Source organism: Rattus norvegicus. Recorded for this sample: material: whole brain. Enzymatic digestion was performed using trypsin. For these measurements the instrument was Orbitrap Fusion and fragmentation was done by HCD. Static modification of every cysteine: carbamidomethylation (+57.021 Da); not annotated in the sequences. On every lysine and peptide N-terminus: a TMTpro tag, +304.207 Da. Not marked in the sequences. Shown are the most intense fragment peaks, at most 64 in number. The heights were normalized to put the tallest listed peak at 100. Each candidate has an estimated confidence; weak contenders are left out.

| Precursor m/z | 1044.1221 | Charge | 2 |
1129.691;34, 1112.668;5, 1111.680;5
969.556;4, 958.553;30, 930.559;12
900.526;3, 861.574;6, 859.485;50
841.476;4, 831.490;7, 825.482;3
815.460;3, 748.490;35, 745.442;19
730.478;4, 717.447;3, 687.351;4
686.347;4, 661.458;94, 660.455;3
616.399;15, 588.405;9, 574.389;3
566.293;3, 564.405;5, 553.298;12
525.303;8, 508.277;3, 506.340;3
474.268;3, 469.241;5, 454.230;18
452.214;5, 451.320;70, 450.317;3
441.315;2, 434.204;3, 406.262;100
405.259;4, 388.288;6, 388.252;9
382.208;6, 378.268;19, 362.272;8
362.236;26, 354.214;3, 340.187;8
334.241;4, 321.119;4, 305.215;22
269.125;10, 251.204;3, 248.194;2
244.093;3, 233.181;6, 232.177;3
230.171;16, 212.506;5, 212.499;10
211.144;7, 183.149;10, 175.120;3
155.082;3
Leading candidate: TPLENVPGNLSPIK (very strong)
Mods: only the fixed ones; Precursor mass error: +0.6 ppm; Backbone bonds with an ion: 10 of 13; Protein match: Neurobeachin (Nbea, A0A8I6AP41); Residues: 1508-1521; Protein's organism: Rattus norvegicus; Neutral mass: 2086.230 Da
What each peak is: y1 451.32; y2 564.41; y3 661.46; y4 748.49; y5 861.57; y8 1129.69; b1 406.26; b3 616.40; b4 745.44; b5 859.49; b6 958.55; y4-H2O 730.48; y8-H2O 1111.68; y8-NH3 1112.67; b5-H2O 841.48; a1 378.27; a3 588.41; a4 717.45; a5 831.49; a6 930.56; int. PG 155.08; int. PL-CO 183.15; int. PL 211.14; int. EN 244.09; int. PGN 269.13; int. PLE 340.19; int. PGNL 382.21; int. PLEN 454.23; int. PGNLS 469.24; int. PLENV 553.30; int. PGNLSP 566.29; cleaved tag 305.22